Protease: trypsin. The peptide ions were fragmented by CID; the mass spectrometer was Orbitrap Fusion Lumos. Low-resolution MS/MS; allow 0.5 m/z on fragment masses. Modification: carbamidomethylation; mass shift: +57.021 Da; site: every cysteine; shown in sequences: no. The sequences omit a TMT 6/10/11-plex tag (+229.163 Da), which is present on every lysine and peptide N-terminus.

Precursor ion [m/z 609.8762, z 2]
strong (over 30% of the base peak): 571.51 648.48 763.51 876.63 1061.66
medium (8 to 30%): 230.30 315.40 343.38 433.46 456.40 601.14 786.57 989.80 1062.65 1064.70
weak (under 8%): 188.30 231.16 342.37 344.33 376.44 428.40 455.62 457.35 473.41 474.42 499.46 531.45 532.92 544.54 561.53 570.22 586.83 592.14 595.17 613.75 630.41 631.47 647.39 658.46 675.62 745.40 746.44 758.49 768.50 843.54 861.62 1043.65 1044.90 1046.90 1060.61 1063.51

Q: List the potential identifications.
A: LLDSQGK
Reliability: 99%

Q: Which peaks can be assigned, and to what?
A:
315.40 a(1)
343.38 b(1)
376.44 y(1)
428.40 a(2)
433.46 y(2)
456.40 b(2)
457.35 b(2) 13C
561.53 y(3)
571.51 b(3)
601.14 precursor-H2O²⁺
630.41 y(4)-H2O
648.48 y(4)
658.46 b(4)
763.51 y(5)
768.50 b(5)-H2O
786.57 b(5)
843.54 b(6)
876.63 y(6)

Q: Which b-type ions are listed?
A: b1, b2, b3, b4, b5 and b6.

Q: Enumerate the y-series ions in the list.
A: y1, y2, y3, y4, y5 and y6.

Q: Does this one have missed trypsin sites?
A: No site was missed.

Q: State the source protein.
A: BPI fold-containing family B member 1 (BPIFB1, Q8TDL5), residues 252 to 258 (not unique: other genes encoding it, 1).